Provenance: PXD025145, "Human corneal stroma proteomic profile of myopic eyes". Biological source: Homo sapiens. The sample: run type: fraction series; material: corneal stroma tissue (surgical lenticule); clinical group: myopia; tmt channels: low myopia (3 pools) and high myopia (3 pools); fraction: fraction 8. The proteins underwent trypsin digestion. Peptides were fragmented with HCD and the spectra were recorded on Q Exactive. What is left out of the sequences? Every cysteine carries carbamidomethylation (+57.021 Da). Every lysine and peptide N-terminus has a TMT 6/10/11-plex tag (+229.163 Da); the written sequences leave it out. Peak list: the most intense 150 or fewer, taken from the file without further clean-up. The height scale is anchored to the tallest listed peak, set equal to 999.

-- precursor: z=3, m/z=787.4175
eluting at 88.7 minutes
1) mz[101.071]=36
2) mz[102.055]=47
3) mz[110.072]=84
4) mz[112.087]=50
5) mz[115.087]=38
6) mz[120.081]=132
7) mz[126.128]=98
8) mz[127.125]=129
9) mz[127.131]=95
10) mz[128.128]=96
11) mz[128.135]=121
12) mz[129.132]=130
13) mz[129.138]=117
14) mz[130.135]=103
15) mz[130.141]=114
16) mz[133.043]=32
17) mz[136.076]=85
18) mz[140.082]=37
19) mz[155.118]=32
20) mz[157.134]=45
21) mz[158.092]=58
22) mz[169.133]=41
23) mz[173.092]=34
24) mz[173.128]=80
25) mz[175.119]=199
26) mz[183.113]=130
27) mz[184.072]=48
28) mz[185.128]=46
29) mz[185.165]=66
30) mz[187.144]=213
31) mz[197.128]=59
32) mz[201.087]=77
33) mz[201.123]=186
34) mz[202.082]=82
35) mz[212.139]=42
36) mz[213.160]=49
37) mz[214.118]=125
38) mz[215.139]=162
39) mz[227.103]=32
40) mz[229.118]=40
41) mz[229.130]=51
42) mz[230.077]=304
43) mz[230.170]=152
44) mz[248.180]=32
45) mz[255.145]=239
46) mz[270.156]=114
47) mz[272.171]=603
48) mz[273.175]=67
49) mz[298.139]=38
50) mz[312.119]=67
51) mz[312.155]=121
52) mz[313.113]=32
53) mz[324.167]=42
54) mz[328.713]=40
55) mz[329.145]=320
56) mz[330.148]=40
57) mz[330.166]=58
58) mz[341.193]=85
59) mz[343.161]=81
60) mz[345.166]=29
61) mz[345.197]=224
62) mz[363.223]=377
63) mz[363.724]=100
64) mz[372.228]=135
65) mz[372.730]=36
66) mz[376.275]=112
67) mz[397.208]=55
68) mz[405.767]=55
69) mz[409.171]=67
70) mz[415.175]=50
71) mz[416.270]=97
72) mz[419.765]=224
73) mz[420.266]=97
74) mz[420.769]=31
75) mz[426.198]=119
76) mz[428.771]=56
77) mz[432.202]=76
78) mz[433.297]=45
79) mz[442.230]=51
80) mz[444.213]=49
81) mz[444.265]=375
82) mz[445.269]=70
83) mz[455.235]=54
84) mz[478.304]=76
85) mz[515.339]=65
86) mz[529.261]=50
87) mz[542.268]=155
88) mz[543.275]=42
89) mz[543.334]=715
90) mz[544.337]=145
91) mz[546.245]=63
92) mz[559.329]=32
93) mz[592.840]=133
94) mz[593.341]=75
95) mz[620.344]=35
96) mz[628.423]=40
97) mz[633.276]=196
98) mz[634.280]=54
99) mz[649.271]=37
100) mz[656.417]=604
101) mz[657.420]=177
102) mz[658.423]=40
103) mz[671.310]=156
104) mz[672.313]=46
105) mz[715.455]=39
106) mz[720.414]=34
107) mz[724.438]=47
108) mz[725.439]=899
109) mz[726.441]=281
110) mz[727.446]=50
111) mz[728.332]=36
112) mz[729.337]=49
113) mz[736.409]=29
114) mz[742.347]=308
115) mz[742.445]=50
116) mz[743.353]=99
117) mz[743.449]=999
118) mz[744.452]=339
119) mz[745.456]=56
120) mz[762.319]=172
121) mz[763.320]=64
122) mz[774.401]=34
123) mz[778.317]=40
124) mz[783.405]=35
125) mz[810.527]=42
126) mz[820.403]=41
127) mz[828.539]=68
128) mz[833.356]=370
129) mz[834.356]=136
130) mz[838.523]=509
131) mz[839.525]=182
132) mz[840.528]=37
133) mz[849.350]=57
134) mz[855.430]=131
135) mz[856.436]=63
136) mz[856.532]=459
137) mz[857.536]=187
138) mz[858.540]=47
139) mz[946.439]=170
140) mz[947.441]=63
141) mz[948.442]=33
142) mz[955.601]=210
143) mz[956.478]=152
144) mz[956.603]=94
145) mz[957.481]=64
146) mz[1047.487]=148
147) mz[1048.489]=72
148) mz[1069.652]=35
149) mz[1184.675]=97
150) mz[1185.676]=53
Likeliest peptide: unassigned
Observed mass: 2359.231 Da